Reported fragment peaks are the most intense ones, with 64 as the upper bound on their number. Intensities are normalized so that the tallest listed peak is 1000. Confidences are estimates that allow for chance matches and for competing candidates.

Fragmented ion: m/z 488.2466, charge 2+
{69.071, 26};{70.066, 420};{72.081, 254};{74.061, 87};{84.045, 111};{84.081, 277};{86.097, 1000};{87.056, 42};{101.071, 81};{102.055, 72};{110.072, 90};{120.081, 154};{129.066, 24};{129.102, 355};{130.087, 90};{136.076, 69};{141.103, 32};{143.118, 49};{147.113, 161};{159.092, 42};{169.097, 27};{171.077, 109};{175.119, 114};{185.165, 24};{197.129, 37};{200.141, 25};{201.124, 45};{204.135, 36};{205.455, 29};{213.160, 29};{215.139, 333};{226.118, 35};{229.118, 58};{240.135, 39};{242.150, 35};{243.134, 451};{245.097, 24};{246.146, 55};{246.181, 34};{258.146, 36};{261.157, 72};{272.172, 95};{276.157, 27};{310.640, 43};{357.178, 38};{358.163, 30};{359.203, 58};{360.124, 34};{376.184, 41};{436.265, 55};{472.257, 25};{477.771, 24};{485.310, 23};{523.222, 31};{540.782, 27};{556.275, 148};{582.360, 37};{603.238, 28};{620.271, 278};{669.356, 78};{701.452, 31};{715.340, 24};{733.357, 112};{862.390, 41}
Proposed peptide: IELPM(+15.99)DNK - 99%
PTMs: oxidation on M5
Formula: C41H70N10O15S
Monoisotopic mass: 974.4743 Da
Bond coverage: 7 of 7
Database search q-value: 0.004
From protein: Heterogeneous nuclear ribonucleoprotein D0 (HNRNPD, Q14103)
Residues: 211-218
Taxon: Homo sapiens
Observed mass: 974.479 Da
Peaks accounted for:
147.11: y1
261.16: y2
376.18: y3
523.22: y4
620.27: y5
310.64: y5^2
733.36: y6
862.39: y7
243.13: b2
715.34: b6
129.10: y1-H2O
130.09: y1-NH3
556.28: y5-CH4SO
603.24: y5-NH3
669.36: y6-CH4SO
215.14: a2
245.10: PM(+15.99) internal
360.12: PM(+15.99)D internal
70.07: imm P
84.05: imm E-H2O
84.08: imm K-NH3
86.10: imm L/I
87.06: imm N
102.06: imm E

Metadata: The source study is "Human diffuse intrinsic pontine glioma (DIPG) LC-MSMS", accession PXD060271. Sample origin: Homo sapiens. Sample details: material: cells; extract: anti-Flag immunoprecipitation. Proteins were cut into peptides with trypsin. The instrument was Q Exactive HF, and the fragmentation method was HCD.